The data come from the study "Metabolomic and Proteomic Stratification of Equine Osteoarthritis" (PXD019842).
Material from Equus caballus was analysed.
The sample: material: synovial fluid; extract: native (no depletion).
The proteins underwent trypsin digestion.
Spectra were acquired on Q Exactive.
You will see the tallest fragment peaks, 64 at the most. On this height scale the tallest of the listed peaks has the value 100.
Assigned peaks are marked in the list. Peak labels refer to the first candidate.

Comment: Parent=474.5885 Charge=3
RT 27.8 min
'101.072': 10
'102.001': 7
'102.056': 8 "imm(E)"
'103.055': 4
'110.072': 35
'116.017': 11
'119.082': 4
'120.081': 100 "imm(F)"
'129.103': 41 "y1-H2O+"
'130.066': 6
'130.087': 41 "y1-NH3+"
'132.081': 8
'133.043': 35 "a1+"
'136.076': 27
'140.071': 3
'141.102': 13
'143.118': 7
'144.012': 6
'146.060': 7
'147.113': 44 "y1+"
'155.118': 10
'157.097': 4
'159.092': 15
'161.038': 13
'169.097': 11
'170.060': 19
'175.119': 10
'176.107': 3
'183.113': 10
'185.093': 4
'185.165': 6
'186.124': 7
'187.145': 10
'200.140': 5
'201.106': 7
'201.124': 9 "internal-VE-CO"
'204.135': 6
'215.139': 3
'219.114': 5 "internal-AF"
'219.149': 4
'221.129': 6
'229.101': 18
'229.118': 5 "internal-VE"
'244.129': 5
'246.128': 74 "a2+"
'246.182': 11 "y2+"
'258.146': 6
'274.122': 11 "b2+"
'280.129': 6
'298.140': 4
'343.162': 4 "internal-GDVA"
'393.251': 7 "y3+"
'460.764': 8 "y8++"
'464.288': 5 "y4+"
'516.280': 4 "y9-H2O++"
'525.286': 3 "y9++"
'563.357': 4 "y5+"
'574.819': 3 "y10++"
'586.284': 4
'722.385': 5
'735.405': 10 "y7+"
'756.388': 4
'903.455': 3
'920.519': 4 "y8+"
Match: C[+57.0215]LVEK[+57.0215]GDVAFVK
Confidence: low
Alternative assignments: C[+57.0215]LVEKGD[+57.0215]VAFVK (very low)